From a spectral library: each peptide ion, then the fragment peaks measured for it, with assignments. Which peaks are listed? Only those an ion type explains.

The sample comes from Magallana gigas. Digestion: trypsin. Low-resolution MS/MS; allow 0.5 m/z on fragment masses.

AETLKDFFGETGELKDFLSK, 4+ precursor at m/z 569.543
201.05 3% (b2)
476.91 3% (b8++)
633.99 4% (y11++)
658.96 8% (y17+++)
662.53 46% (y12++)
692.67 100% (y18+++)
736.09 9% (y13++)
805.48 3% (b7)
806.44 1% (b7 isotope)
Chance of being right: 0.99

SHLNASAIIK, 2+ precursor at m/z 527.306
225.13 33% (b2)
338.27 20% (b3)
505.37 10% (b5-H2O)
517.97 100% (prec-H2O++)
602.31 12% (y6)
681.37 14% (b7)
716.46 45% (y7)
717.51 12% (y7 isotope)
776.43 15% (b8-H2O)
794.42 13% (b8)
829.51 68% (y8)
830.57 21% (y8 isotope)
907.49 8% (b9)
Chance of being right: 0.99

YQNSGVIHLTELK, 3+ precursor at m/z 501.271
260.26 10% (y2)
292.20 14% (b2)
427.51 4% (y7++)
450.27 2% (b8++)
490.04 20% (y4)
490.92 2% (y4 isotope)
603.54 4% (y5)
606.03 100% (y11++)
613.11 10% (b11-H2O++)
622.03 12% (b11++)
670.14 10% (y12++)
740.49 3% (y6)
853.61 3% (y7)
Chance of being right: 0.99

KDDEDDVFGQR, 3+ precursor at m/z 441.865
254.21 77% (y4++)
360.21 60% (y3)
409.23 68% (b7++)
482.72 59% (b8++)
507.23 100% (y4)
508.23 16% (y4 isotope)
718.23 52% (b6)
719.25 11% (b6 isotope)
817.24 61% (b7)
818.21 12% (b7 isotope)
Chance of being right: 0.99